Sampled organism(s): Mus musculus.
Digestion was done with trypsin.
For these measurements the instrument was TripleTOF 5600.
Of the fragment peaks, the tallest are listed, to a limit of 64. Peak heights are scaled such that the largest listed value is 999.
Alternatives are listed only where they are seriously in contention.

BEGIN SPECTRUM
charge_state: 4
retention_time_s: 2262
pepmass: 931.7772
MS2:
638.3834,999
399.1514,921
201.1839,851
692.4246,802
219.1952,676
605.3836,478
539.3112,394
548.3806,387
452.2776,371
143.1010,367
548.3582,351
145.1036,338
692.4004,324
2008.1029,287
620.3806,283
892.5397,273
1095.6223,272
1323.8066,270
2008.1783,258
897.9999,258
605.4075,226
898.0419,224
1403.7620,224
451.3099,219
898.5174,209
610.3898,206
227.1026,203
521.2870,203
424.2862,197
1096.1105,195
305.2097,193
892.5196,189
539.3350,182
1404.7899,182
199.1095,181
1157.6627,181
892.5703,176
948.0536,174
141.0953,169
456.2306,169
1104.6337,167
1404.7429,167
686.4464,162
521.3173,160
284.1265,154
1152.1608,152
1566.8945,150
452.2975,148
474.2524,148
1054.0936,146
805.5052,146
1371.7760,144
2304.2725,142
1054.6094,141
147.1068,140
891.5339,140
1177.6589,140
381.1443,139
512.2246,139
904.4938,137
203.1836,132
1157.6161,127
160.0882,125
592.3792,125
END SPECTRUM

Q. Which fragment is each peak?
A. 451.3099 y1, 548.3806 y2, 605.3836 y3, 692.4246 y4, 805.5052 y5, 892.5397 y6, 1177.6589 y9, 1403.7620 y11, 452.2776 b1, 539.3112 b2, 638.3834 b3, 891.5339 b6, 1323.8066 b7, 1566.8945 b10, 897.9999 b12^2, 2008.1029 b14, 1054.0936 b15^2, 1104.6337 b16^2, 620.3806 b3-H2O, 1095.6223 b16-H2O^2, 1096.1105 b16-NH3^2, 2304.2725 b17-NH3, 1152.1608 b17-H2O^2, 424.2862 a1, 610.3898 a3, 227.1026 internal PE, 399.1514 internal PEGD, 686.4464 internal PGVK[iTRAQ8plex], 305.2097 cleaved tag

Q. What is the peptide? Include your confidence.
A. [iTRAQ8plex]-FSVPGVK[iTRAQ8plex]GEGLDVNVTLPEGDISISGPK[iTRAQ8plex]
Chance of being right: 0.99
Alternatives: -

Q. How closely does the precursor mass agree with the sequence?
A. The m/z calculates to 931.7788, so the error is -1.8 ppm.

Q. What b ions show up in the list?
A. b1, b2, b3, b6, b7, b10, b12, b14, b15 and b16.